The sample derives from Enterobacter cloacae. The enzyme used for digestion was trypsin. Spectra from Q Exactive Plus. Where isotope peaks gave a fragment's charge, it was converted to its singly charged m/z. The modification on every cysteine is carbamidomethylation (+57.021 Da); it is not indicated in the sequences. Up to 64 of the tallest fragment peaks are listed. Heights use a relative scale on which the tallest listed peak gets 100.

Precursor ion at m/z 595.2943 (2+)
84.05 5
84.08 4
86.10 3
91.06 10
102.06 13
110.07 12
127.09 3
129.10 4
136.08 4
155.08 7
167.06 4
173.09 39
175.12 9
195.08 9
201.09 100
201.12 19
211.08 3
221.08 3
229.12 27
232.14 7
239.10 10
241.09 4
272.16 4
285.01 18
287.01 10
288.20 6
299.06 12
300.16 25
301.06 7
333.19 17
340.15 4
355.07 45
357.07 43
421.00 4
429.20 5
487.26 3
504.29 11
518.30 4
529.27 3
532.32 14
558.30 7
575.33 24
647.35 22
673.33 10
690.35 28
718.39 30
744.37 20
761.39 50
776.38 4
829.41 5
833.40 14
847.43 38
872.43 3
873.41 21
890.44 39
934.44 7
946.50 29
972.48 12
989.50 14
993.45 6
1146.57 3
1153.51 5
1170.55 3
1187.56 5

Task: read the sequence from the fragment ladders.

Since the precursor at m/z 595.2943 has charge 2+, its neutral mass is 1188.574 Da.

The y-ion series, read from the C-terminus, with a start of 19.018 (water plus a proton):
y1 175.12: +156.10 = R
y2 232.14: +57.02 = G
y3 333.19: +101.05 = T
y4 504.29: +171.10 = K(+43.01)
y5 575.33: +71.04 = A
y6 690.35: +115.02 = D
y7 761.39: +71.04 = A
y8 890.44: +129.05 = E
y9 989.50: +99.06 = V
Interval from the last y ion to the full peptide (MH+): 200.08 = a gap that fits A + E (order open)

Here is the b series, read from the N-terminus and starting from a proton (1.007):
b2 201.09: +200.08 = a gap that fits A + E (order open)
b3 300.16: +99.07 = V
b4 429.20: +129.04 = E

Result: {200.08}VEADAK(carb)TGR, incomplete where a mass is shown.

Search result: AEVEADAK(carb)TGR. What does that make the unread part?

200.08 Da is AE, whose residues add up to 200.080.
Calculated mass 1188.573 Da; observed 1188.574 Da.

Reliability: fairly high, 90%
What each peak is: imm E-18 84.05, imm E 102.06, a(2) 173.09, y(1) 175.12, b(2) 201.09, int(EV-28) 201.12, int(EV) 229.12, y(2) 232.14, a(3) 272.16, b(3) 300.16, y(3) 333.19, b(4) 429.20, y(4) 504.29, y(5)-17 558.30, y(5) 575.33, y(6)-17 673.33, y(6) 690.35, y(7)-17 744.37, y(7) 761.39, y(8)-18 872.43, y(8)-17 873.41, y(8) 890.44, y(9)-17 972.48, y(9) 989.50